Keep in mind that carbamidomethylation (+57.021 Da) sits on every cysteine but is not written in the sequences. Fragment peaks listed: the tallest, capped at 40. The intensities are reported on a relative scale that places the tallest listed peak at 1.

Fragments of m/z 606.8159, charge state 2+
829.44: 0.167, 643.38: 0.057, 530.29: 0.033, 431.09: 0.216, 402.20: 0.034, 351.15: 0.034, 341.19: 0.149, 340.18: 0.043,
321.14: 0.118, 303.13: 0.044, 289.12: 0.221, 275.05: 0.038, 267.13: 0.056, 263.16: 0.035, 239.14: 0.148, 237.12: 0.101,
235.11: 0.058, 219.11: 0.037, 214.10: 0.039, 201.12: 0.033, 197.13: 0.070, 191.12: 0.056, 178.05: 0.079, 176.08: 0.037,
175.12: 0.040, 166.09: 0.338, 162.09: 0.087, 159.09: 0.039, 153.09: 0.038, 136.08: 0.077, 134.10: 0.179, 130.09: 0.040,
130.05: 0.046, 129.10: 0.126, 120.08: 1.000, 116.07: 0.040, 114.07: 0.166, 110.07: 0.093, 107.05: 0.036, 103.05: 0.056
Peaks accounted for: 166.09: y1, 237.12: y2, 530.29: b5, 643.38: b6, 829.44: b8, 219.11: y2-H2O, 289.12: int SSN, 402.20: int ISSN, 120.08: imm. F
Best match: KISSNLADFAF (0.99)
Calculated monoisotopic mass: 1211.6186 Da; Precursor error: -1.1 ppm; Share of listed intensity explained: 46%; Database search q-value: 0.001; Observed mass: 1211.617 Da

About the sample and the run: Sampled organism(s): Rattus norvegicus. The digest was prepared with trypsin.